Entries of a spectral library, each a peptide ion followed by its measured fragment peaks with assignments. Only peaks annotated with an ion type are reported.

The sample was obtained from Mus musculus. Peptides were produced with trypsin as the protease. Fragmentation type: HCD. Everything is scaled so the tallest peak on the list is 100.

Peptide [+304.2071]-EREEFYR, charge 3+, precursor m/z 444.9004
120.081; 37.3 (imm F)
136.076; 79.9 (imm Y)
158.092; 31.9 (y1-NH3)
175.119; 100.0 (y1)
295.683; 16.1 (b2²⁺)
305.214; 23.1 (intact tag)
338.183; 33.9 (y2)
424.725; 40.5 (b4²⁺)
434.257; 25.2 (b1)
450.222; 27.7 (y6²⁺)
485.251; 52.7 (y3)
498.260; 35.5 (b5²⁺)
614.293; 34.3 (y4)
725.325; 16.8 (y5-H2O)
743.336; 36.6 (y5)
882.408; 17.5 (y6-NH3)
Confidence: high

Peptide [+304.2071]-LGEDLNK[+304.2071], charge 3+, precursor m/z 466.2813
159.077; 1.6 (internal GE-CO)
187.072; 4.7 (internal GE)
201.124; 6.6 (internal DL-CO)
228.135; 1.5 (internal LN)
229.119; 1.9 (internal DL)
283.185; 1.3 (y2²⁺)
284.088; 2.5 (internal GED-H2O)
302.099; 3.6 (internal GED)
305.215; 14.1 (intact tag)
390.304; 3.3 (a1)
418.299; 20.4 (b1)
451.320; 31.8 (y1)
475.321; 12.3 (b2)
548.337; 13.7 (y2-NH3)
565.363; 41.7 (y2)
576.369; 2.4 (a3)
604.363; 16.5 (b3)
661.421; 1.3 (y3-NH3)
678.448; 1.9 (y3)
701.380; 5.8 (b4-H2O)
719.388; 100.0 (b4)
804.480; 1.7 (a5)
832.475; 8.5 (b5)
Confidence: high

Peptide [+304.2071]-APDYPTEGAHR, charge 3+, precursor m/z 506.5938
136.076; 85.3 (imm Y)
171.113; 7.5 (internal PT-CO)
175.119; 12.8 (y1)
181.097; 4.5 (internal PT-H2O)
199.108; 6.7 (internal PT)
213.087; 4.8 (internal PD)
276.138; 2.8 (y5-H2O²⁺)
295.151; 1.5 (y2-NH3)
305.214; 1.6 (intact tag)
312.178; 2.7 (y2)
326.661; 3.2 (y6-H2O²⁺)
335.667; 1.6 (y6²⁺)
348.256; 2.4 (a1)
375.188; 3.8 (y7-H2O²⁺)
376.251; 33.2 (b1)
383.215; 2.3 (y3)
384.193; 27.1 (y7²⁺)
440.236; 24.9 (y4)
456.720; 1.6 (y8-H2O²⁺)
465.725; 3.5 (y8²⁺)
500.590; 1.7 (parent-H2O³⁺)
551.268; 2.9 (y5-H2O)
569.279; 24.6 (y5)
588.331; 100.0 (b3)
593.269; 1.4 (internal PTEGAH)
652.316; 3.2 (y6-H2O)
653.297; 1.2 (y6-NH3)
670.326; 43.8 (y6)
723.400; 12.0 (a4)
749.368; 12.7 (y7-H2O)
751.394; 52.3 (b4)
767.379; 50.5 (y7)
930.441; 2.4 (y8)
Confidence: high

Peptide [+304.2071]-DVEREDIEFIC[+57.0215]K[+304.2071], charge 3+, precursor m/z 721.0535
120.081; 18.9 (imm F)
305.215; 19.8 (intact tag)
420.242; 47.0 (b1)
451.320; 36.0 (y1)
524.766; 100.0 (b6²⁺)
611.351; 86.4 (y2)
645.829; 45.9 (b8²⁺)
648.352; 22.6 (b3)
719.363; 40.8 (b9²⁺)
724.435; 31.8 (y3)
775.904; 23.1 (b10²⁺)
776.408; 27.1 (b10²⁺ iso1)
871.508; 23.0 (y4)
1031.498; 26.1 (b6-NH3)
1048.524; 24.3 (b6)
1113.630; 41.2 (y6)
1290.652; 18.6 (b8)
1437.720; 19.4 (b9)
1550.811; 19.1 (b10)
1551.816; 20.6 (b10 iso1)
Confidence: high